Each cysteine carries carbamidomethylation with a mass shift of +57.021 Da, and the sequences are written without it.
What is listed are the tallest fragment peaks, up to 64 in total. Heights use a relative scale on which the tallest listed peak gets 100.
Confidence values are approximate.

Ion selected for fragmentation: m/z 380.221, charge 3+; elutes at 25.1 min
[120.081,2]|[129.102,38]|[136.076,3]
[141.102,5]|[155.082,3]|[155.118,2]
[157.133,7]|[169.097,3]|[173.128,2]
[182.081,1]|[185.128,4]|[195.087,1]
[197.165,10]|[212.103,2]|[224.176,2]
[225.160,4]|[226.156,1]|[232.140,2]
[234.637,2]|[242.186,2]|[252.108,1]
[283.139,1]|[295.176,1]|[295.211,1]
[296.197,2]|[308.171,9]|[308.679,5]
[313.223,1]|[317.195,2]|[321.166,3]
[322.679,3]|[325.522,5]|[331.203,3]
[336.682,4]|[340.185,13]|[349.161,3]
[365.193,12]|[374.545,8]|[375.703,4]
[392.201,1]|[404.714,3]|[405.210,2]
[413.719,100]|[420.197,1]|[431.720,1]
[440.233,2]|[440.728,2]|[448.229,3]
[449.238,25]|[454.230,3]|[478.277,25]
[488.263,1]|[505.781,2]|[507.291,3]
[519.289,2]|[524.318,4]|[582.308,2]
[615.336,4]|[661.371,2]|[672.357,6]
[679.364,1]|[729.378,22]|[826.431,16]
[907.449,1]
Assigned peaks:
y8++ 413.719
y9++ 449.238
y4 478.277
y7 729.378
y8 826.431
y7++ 365.193
y5++ 308.171
precursor-NH3+++ 374.545
internal-LA-CO 157.133
y6 672.357
internal-AP-CO 141.102
b2-NH3 225.160
y6++ 336.682
internal-LA 185.128
y5 615.336
b6 524.318
internal-PGGH 349.161
b7-NH3++ 322.679
internal-PGGHV 448.229
internal-AP 169.097
b6-NH3 507.291
internal-PG 155.082
b2-H2O 224.176
internal-PGG 212.103
Imm-F 120.081
b3-NH3 296.197
b2 242.186
b7 661.371
y10++ 505.781
y9-NH3++ 440.728
y8-NH3++ 405.210
internal-GGH 252.108
b3-H2O 295.211
internal-APGG 283.139
b3 313.223
internal-GH 195.087
Sequence: KLAPGGHVGRF
Est. probability: 0.99
Matched intensity: 71%
Bond coverage: 7 of 10
Precursor neutral mass: 1137.641 Da

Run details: The material is from Homo sapiens. Experimental condition: strain: HEK 293T; extract: chymotrypsin digest. The protease here was chymotrypsin. For these measurements the instrument was Q Exactive and fragmentation was done by HCD.